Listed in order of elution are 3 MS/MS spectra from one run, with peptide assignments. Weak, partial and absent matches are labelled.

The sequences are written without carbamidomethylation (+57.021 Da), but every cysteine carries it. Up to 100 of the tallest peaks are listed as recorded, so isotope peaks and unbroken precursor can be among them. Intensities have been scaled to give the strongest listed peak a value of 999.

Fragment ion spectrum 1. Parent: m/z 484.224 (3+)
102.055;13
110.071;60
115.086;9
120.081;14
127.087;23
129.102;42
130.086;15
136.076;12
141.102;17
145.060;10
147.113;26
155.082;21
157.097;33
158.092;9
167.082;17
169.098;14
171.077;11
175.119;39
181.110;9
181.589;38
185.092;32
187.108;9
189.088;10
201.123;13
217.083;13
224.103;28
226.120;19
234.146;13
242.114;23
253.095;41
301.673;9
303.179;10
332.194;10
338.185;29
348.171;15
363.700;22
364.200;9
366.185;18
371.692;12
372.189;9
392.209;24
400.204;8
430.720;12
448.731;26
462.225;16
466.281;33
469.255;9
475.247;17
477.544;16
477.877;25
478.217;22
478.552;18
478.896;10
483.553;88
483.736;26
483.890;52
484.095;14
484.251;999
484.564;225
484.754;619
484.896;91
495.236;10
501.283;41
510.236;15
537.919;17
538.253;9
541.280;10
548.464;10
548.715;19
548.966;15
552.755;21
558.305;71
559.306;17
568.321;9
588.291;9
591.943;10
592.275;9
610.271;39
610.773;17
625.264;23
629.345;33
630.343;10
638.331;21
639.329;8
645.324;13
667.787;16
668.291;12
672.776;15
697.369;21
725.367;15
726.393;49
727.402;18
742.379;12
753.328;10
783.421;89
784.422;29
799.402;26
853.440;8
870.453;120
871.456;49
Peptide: HDISGDTSGDYRK (99%)
Cleavages seen: 8 of 12
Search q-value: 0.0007
Protein's organism: Homo sapiens
Observed mass: 1449.650 Da
Explained peaks:
110.071  Imm-H
129.102  y1-H2O
130.086  y1-NH3
136.076  Imm-Y
147.113  y1
253.095  b2
338.185  a3
348.171  b3-H2O
366.185  b3
462.225  y8-H2O^2+
466.281  y3
478.217  p-H2O^3+
478.552  p-H2O^3+ M+1
510.236  b5
625.264  b6
638.331  y5
639.329  y5 M+1
725.367  y6

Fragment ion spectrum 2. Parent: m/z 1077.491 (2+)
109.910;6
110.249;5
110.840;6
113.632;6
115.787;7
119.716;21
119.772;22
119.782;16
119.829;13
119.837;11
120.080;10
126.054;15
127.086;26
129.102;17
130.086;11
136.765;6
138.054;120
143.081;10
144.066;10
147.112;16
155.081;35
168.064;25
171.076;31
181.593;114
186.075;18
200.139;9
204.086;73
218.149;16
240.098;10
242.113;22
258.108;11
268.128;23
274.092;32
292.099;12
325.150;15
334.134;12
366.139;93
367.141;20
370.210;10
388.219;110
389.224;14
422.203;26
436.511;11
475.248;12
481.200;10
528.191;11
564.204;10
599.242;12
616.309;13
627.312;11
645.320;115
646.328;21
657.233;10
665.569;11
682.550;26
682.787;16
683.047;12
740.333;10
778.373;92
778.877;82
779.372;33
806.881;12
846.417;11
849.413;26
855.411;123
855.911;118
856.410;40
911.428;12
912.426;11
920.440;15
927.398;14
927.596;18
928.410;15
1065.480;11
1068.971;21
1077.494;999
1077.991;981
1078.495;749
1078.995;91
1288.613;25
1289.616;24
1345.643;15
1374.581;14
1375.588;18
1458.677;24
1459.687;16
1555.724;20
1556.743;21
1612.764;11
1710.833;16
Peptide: GSDGQPGPP[+15.9949]GPP[+15.9949]GTAGFP[+15.9949]GSP[+15.9949]GAK (70%); or other (30%)
Observed mass: 2152.967 Da
Explained peaks:
120.080  Imm-F
129.102  y1-H2O
130.086  y1-NH3
147.112  y1
200.139  y2-H2O
218.149  y2
240.098  int(P[+15.9949]GS-H2O)
242.113  int(P[+15.9949]GA)
258.108  int(P[+15.9949]GS)
268.128  int(GPP[+15.9949])
325.150  int(GPP[+15.9949]G)
370.210  y4-H2O
388.219  y4
389.224  y4 M+1
422.203  int(PGPP[+15.9949]G)
475.248  y5
599.242  b7
627.312  y7-H2O
645.320  y7
646.328  y7 M+1
778.373  y17^2+
778.877  y17^2+ M+1
779.372  y17^2+ M+2
806.881  y18^2+
846.417  y19-H2O^2+
849.413  y9
855.411  y19^2+
855.911  y19^2+ M+1
856.410  y19^2+ M+2
920.440  y10
1068.971  p-NH3^2+
1077.494  p^2+
1077.991  p^2+ M+1
1078.495  p^2+ M+2
1078.995  p^2+ M+3
1288.613  y14
1289.616  y14 M+1
1345.643  y15
1458.677  y16
1459.687  y16 M+1
1555.724  y17
1612.764  y18

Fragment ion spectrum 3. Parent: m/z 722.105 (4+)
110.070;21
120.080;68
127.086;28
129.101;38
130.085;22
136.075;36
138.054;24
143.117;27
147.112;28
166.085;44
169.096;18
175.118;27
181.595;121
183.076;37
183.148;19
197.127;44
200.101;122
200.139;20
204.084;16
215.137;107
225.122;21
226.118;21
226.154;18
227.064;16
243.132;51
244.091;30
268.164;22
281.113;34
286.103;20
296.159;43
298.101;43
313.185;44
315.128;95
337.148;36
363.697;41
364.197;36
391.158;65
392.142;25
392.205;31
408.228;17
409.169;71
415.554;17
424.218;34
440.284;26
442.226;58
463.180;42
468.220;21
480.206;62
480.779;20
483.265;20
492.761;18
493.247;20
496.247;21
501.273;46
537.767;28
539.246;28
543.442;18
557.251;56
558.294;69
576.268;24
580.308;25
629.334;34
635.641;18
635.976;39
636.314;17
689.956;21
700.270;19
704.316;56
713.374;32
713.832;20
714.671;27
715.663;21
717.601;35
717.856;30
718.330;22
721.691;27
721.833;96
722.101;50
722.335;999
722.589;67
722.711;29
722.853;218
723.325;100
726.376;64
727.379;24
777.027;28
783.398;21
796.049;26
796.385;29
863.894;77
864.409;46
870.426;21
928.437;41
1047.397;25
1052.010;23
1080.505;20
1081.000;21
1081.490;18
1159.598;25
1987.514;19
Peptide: GLTGPIGPP[+15.9949]GPAGAP[+15.9949]GDKGESGP[+15.9949]SGPAGPTGAR (30%); or other (70%)
Observed mass: 2884.391 Da
Explained peaks:
143.117  a2
175.118  y1
200.101  int(AGA)
226.118  int(GPA)
268.164  int(GPI)
286.103  int(P[+15.9949]GD)
315.128  int(GP[+15.9949]SG)
363.697  y8^2+
364.197  y8^2+ M+1
392.205  y9^2+
408.228  b5-H2O
424.218  int(PAGPT)
483.265  y5-H2O
501.273  y5
558.294  y6
576.268  y19^3+
629.334  y7
717.601  p-H2O^4+
717.856  p-NH3^4+
722.101  p^4+
726.376  y8
727.379  y8 M+1
783.398  y9
863.894  y19^2+
870.426  y10
1052.010  b24^2+
1080.505  b25^2+
1081.000  b25^2+ M+1
1159.598  b14

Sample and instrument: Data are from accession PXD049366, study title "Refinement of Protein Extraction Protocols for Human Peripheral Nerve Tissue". The sample material stems from Homo sapiens. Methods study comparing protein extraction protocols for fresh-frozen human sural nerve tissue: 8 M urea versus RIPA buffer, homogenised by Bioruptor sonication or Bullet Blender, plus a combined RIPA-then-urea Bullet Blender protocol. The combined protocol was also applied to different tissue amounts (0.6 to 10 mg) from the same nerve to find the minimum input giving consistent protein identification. Experimental condition: material: sural nerve tissue, fresh frozen; extract: RIPA buffer then 8 M urea, Bullet Blender; dose: 4700 µg tissue. Protease used: trypsin. The spectra come from Orbitrap Eclipse, and fragmentation was by HCD.